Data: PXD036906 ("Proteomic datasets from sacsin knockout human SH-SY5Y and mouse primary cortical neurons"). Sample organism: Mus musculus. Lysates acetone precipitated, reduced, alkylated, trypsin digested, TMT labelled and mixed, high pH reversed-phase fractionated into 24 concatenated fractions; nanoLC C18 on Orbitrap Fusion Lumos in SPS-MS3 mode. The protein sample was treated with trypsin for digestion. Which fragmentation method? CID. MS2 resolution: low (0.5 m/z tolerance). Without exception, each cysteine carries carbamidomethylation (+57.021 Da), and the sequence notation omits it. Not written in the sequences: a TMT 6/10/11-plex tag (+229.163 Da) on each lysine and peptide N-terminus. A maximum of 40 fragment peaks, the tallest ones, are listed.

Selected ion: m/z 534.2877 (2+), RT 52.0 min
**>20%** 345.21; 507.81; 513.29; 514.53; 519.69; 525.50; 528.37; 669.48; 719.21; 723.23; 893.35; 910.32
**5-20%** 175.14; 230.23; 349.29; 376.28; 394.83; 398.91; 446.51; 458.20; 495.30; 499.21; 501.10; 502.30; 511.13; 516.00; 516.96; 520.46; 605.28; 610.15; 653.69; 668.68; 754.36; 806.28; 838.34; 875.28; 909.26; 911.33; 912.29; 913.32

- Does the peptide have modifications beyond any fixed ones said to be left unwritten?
  No, none to report.

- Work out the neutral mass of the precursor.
  The value is 1066.561 Da, the product of (m/z − 1.00728) and 2.

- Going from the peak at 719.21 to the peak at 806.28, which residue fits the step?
  Gap: 87.07 | Match: serine (S) | Residue mass: 87.03

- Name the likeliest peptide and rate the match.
  * DLFNSSR [99%]

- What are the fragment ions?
  175.14: y1 +R, 610.15: y5, 723.23: y6 +L, 345.21: b1 +D, 458.20: b2 +L, 605.28: b3 +F, 719.21: b4 +N, 806.28: b5 +S, 893.35: b6 +S, 875.28: b6-18, 525.50: precursor-18^2

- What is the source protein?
  Nucleus accumbens-associated protein 1 (Nacc1, Q7TSZ8), residues 57 to 63.

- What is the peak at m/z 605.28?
  m/z 605.28 = b3; the first 3 residues (DLF), charge 1+.

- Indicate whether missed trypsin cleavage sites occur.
  No, none.